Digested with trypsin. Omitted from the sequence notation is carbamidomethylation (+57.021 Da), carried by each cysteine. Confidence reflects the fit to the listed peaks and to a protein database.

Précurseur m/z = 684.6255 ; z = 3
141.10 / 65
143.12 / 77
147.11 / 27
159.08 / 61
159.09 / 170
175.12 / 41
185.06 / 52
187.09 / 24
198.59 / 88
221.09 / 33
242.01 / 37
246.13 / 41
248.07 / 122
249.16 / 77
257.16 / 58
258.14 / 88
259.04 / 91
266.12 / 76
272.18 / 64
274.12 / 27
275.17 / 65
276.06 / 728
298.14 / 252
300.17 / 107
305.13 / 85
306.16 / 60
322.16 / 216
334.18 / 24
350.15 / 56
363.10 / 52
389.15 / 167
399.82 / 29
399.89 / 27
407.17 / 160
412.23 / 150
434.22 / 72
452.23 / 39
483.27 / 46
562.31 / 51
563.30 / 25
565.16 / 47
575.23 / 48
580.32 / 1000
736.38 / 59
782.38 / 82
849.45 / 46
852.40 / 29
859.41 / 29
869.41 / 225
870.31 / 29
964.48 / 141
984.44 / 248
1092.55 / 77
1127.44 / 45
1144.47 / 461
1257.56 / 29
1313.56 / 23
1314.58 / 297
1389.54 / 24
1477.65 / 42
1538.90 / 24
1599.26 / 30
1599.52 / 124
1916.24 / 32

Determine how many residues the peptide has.
It contains 17 residues.

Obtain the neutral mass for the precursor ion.
Evaluating 3 × (m/z − 1.00728) gives 2050.855 Da.

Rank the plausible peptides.
DCIWYGICDSSDPAHQK (prob. 0.99)

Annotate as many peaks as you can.
147.11 [y(1)]; 275.17 [y(2)]; 412.23 [y(3)]; 483.27 [y(4)]; 580.32 [y(5)]; 782.38 [y(7)]; 869.41 [y(8)]; 984.44 [y(9)]; 1144.47 [y(10)]; 1257.56 [y(11)]; 1314.58 [y(12)]; 1477.65 [y(13)]; 276.06 [b(2)]; 389.15 [b(3)]; 575.23 [b(4)]; 257.16 [y(2)-18]; 258.14 [y(2)-17]; 563.30 [y(5)-17]; 1127.44 [y(10)-17]; 248.07 [a(2)]; 221.09 [int YG]; 246.13 [int CI-28]; 266.12 [int HQ]; 272.18 [int IW-28]; 274.12 [int CI]; 300.17 [int IW]; 306.16 [int PAH]; 322.16 [int WY-28]; 334.18 [int YGI]; 350.15 [int WY]; 363.10 [int CDS]; 407.17 [int WYG]; 434.22 [int PAHQ]; 159.09 [immonium W]

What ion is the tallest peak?
Peak at m/z 580.32, assigned y(5): the last 5 residues (PAHQK), charge 1+.

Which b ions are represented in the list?
b2, b3 and b4.

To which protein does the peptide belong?
Niemann-pick C1 (NPC1) (A0A3Q0KEP8), residues 23 to 39.